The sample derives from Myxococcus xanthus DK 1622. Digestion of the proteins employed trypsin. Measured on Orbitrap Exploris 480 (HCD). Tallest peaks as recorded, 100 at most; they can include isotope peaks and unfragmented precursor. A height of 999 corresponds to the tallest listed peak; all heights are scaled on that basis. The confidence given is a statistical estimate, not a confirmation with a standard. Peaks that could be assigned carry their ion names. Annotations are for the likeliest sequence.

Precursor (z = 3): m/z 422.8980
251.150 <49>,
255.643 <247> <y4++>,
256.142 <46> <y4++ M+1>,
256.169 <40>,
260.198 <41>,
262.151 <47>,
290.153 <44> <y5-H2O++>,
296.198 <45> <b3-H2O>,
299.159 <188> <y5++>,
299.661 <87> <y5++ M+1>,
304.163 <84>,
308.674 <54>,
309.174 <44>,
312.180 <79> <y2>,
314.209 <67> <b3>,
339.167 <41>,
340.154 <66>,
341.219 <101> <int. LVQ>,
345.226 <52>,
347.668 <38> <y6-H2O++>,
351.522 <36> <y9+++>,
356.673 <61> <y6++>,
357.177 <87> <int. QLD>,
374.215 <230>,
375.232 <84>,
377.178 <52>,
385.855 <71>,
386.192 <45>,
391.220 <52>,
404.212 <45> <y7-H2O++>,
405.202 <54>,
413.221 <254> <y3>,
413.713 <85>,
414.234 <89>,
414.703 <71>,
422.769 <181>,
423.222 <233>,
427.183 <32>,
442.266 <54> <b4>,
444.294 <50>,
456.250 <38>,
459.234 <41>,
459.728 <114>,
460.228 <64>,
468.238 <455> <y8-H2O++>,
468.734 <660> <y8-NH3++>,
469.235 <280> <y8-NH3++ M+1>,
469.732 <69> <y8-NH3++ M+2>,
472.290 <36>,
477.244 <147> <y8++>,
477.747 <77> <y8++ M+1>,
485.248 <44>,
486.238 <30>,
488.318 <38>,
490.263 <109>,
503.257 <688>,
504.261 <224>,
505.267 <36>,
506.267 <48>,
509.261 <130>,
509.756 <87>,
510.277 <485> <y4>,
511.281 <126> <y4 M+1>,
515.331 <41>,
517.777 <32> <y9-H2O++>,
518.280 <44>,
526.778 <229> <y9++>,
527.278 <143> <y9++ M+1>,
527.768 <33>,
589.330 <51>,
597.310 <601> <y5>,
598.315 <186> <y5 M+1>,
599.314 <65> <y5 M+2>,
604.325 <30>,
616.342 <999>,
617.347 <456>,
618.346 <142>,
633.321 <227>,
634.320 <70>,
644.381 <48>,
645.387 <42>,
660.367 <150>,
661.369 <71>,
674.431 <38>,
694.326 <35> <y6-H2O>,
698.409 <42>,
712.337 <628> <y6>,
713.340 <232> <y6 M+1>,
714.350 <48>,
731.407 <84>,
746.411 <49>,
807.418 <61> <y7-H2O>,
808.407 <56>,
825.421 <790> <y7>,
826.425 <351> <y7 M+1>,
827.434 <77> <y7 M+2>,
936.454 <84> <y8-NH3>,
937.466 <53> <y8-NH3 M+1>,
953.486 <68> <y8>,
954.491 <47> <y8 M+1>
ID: TLVQLDSPTHR (confidence 0.99)
Modifications: none
Elemental formula: C54H91N17O18
Monoisotopic mass: 1265.6728 Da
Error: -0.5 ppm
Intensity explained: 54%
Protein's organism: Myxococcus xanthus
Precursor neutral mass: 1265.672 Da